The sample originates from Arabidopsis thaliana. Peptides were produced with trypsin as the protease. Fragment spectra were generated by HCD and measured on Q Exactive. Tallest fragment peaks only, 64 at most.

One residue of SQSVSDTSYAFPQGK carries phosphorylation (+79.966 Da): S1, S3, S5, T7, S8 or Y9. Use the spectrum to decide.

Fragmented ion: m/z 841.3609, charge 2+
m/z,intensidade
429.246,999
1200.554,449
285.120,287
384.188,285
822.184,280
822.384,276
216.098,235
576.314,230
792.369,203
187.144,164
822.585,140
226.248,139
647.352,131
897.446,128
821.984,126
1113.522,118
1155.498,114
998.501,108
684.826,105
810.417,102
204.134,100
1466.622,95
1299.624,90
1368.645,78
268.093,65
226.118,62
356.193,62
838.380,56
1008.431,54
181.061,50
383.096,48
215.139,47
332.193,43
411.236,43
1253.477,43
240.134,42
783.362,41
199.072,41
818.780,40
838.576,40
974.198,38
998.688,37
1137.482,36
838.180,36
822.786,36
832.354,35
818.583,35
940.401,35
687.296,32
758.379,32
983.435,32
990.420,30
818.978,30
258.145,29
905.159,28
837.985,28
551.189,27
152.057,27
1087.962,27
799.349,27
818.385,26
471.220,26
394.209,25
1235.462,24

On the basis of b2 at 216.098 and y13 at 1466.622, the site that fits is S3, not S1. The fragment evidence, b3 at 383.096, y11 at 1200.554 and y12 at 1299.624, agrees with S3 but not with S5. A modification at S3 accounts for y9 at 998.501, y10 at 1113.522 and y11 at 1200.554, whereas one at T7 does not. site: S3 | peptide: SQS[Phospho]VSDTSYAFPQGK.

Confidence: confident, 99%
What each peak is: 199.072 is b2-NH3 | 204.134 is y2 | 216.098 is b2 | 226.118 is internal PQ | 285.120 is b3-H3PO4 | 332.193 is y3 | 383.096 is b3 | 384.188 is b4-H3PO4 | 411.236 is y4-H2O | 429.246 is y4 | 471.220 is b5-H3PO4 | 551.189 is b5-H2O | 576.314 is y5 | 647.352 is y6 | 684.826 is y13-H3PO4(2+) | 687.296 is b7-H3PO4 | 792.369 is prec-H3PO4(2+) | 810.417 is y7 | 832.354 is prec-H2O(2+) | 897.446 is y8 | 998.501 is y9 | 1008.431 is b10-H3PO4 | 1113.522 is y10 | 1155.498 is b11-H3PO4 | 1200.554 is y11 | 1235.462 is b11-H2O | 1253.477 is b11 | 1299.624 is y12 | 1368.645 is y13-H3PO4 | 1466.622 is y13